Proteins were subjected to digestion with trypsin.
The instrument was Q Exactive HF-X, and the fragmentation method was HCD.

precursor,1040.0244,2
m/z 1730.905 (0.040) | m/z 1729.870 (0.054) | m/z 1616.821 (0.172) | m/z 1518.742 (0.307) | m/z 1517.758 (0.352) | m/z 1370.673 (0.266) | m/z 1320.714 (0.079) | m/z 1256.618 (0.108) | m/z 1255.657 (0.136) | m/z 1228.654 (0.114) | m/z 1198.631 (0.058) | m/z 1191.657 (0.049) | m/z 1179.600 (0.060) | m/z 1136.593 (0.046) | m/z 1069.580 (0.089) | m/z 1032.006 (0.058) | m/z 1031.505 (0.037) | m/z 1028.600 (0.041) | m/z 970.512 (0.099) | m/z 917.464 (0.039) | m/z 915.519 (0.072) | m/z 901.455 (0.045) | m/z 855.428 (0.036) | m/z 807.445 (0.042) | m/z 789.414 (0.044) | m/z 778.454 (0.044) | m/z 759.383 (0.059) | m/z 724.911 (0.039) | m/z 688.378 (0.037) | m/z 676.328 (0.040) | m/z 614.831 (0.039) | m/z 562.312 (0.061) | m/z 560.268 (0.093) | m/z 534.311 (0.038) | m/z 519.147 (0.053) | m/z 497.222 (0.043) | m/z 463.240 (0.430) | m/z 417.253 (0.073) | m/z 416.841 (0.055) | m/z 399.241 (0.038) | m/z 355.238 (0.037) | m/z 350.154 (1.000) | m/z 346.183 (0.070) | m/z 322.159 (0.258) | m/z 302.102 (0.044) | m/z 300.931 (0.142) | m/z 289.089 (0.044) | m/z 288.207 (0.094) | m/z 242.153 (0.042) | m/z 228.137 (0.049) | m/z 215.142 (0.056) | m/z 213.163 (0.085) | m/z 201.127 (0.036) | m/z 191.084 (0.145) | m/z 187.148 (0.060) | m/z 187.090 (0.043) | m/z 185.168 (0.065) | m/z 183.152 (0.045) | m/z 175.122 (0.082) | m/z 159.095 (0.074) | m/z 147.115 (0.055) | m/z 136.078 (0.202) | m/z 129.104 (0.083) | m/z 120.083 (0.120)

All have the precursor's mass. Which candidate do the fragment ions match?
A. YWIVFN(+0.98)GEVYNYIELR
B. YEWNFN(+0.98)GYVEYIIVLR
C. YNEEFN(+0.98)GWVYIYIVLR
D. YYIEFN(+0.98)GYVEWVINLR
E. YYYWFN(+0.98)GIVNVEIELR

The answer is A. Count of matched b and y ions: 12 for A, 2 for B, 3 for C, 4 for D and 3 for E.

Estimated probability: 99%
Fragment matches: 350.154 is b2, 463.240 is b3, 1517.758 is y12, 1370.673 is y11, 322.159 is a2, 136.078 is immonium Y, 1616.821 is y13, 1255.657 is y10, 120.083 is immonium F, 970.512 is y7, 288.207 is y2, 1069.580 is y8, 213.163 is internal IV, 175.122 is y1, 159.095 is immonium W, 417.253 is y3, 185.168 is internal IV-CO, 562.312 is b4, 759.383 is y12++, 1032.006 is precursor-NH3++ M+1, 1198.631 is y9, 302.102 is internal N(+0.98)GE, 807.445 is y6, 399.241 is y3-H2O, 534.311 is a4, 1031.505 is precursor-NH3++